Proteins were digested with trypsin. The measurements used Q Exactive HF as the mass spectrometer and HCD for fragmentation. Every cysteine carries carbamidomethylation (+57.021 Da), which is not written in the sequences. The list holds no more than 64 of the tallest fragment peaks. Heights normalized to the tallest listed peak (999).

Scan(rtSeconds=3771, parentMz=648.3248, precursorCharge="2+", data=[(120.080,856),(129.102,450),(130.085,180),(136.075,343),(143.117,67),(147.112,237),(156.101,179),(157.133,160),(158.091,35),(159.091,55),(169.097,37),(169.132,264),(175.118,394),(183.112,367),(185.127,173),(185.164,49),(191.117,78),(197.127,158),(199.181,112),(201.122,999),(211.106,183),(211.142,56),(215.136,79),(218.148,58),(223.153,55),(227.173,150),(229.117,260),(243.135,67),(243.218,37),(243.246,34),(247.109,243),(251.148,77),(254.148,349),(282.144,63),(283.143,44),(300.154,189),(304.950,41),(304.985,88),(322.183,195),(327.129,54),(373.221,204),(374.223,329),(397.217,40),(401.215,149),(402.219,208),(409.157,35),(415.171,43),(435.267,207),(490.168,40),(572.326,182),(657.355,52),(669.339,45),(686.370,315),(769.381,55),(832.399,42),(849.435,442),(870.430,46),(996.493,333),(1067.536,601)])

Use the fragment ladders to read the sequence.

Precursor m/z 648.3248 at 2+ works out to 1294.635 Da neutral mass.

Reading the y ions from the C-terminus, with water plus a proton (19.018) as the start:
y1 175.118: +156.100 = R
y2 322.183: +147.065 = F
y3 435.267: +113.084 = L/I
y4 572.326: +137.059 = H
y5 686.370: +114.044 = N
y6 849.435: +163.065 = Y
y7 996.493: +147.058 = F
y8 1067.536: +71.043 = A
Whole peptide (MH+) minus the last y ion: 228.11 = a gap, perhaps D + L/I, or E + V, or M + P

From a start of one proton (1.007), the b ions read from the N-terminal end:
b2 229.117: +228.110 = a gap, perhaps D + L/I, or E + V, or M + P
b3 300.154: +71.037 = A

Sequence with mass gaps: <228.110>AFYNHLFR. I and L are not distinguished.

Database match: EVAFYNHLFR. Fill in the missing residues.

EV accounts for the 228.110 gap (calc. 228.111).
Total: 1294.646 Da calculated, 1294.635 Da from the precursor.

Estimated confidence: 99%
Marked peaks:
201.122 → a_2
120.080 → Imm-F
1067.536 → y_8
849.435 → y_6
175.118 → y_1
136.075 → Imm-Y
996.493 → y_7
686.370 → y_5
229.117 → b_2
435.267 → y_3
322.183 → y_2
300.154 → b_3
211.106 → b_2-H2O
572.326 → y_4
251.148 → internal HL
282.144 → b_3-H2O
223.153 → internal HL-CO
669.339 → y_5-NH3
415.171 → internal YNH
832.399 → y_6-NH3
158.091 → y_1-NH3